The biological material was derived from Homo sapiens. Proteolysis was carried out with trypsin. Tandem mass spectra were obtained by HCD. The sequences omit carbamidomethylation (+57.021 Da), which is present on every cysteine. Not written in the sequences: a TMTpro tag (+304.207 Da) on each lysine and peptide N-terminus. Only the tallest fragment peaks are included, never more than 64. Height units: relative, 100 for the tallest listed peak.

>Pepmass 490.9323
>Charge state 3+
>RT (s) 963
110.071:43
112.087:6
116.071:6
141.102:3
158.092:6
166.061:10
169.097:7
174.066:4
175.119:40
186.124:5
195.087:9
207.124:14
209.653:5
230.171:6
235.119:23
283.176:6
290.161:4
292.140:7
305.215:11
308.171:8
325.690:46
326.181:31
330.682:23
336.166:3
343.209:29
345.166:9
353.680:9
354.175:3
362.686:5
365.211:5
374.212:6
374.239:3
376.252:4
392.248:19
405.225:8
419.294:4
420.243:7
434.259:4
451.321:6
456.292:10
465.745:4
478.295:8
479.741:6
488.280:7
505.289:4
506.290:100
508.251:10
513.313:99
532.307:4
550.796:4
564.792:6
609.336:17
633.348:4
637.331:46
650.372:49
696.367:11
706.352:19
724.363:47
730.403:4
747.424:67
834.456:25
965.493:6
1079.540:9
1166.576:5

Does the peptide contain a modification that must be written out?
No modification to report.

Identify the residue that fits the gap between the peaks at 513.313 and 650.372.
Delta = 137.059; match: histidine (H) (residue mass 137.059).

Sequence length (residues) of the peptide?
It has 11 residues.

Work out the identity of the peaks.
175.119  y(1) +R
343.209  y(3) +PA
456.292  y(4) +L
513.313  y(5) +G
650.372  y(6) +H
325.690  y(6)(2+)
747.424  y(7) +P
374.212  y(7)(2+)
834.456  y(8) +S
965.493  y(9) +M
1079.540  y(10) +N
392.248  b(1) +S
506.290  b(2) +N
637.331  b(3) +M
724.363  b(4) +S
479.741  b(6)(2+) +PH
508.251  b(7)(2+) +G
564.792  b(8)(2+) +L
158.092  y(1)-17
326.181  y(3)-17
633.348  y(6)-17
730.403  y(7)-17
488.280  b(2)-18
706.352  b(4)-18
478.295  a(2)
609.336  a(3)
696.367  a(4)
141.102  int PA-28
169.097  int PA
195.087  int HG
207.124  int PH-28
235.119  int PH
292.140  int PHG
308.171  int HGL
405.225  int PHGL
110.071  imm. H
112.087  imm. R-17
305.215  cleaved tag

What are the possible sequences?
#1 SNMSPHGLPAR: 99%

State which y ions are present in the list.
y1, y3, y4, y5, y6, y7, y8, y9 and y10.

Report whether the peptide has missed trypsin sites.
None were missed.

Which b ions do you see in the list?
b1, b2, b3, b4, b6, b7 and b8.